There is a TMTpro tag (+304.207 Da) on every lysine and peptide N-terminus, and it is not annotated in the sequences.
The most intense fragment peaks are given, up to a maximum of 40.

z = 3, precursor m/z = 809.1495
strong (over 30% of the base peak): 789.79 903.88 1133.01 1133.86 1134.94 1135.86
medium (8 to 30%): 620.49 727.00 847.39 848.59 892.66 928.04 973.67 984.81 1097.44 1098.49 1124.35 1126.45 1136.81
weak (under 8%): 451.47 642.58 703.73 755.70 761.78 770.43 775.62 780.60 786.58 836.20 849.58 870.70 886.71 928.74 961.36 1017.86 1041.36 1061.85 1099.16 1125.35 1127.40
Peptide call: SLDIDTAKSMLALLLGR (confidence 0.99)
Mass error: -0.2 ppm; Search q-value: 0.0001; Protein's organism: Homo sapiens; Precursor neutral mass: 2424.427 Da
Annotated peaks: 620.49 b3; 642.58 y6; 703.73 y10^2; 727.00 b8^2; 755.70 y7; 780.60 y12-H2O^2; 789.79 y12^2; 836.20 b10^2; 847.39 y13^2; 848.59 b5; 849.58 b5 isotope; 886.71 y8; 892.66 b11^2; 903.88 y14^2; 928.04 b12^2; 961.36 y15^2; 973.67 y9; 984.81 b13^2; 1017.86 y16^2; 1041.36 b14^2; 1126.45 b16^2

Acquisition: Species sampled: Homo sapiens. Conditions of this sample: strain: HEK293T; material: cultured cells; extract: AHA-labelled newly synthesized proteins, streptavidin enrichment. The peptides come from proteins digested with trypsin. Acquired on Orbitrap Fusion Lumos with CID. Fragments were measured at unit resolution, so match them within 0.5 m/z.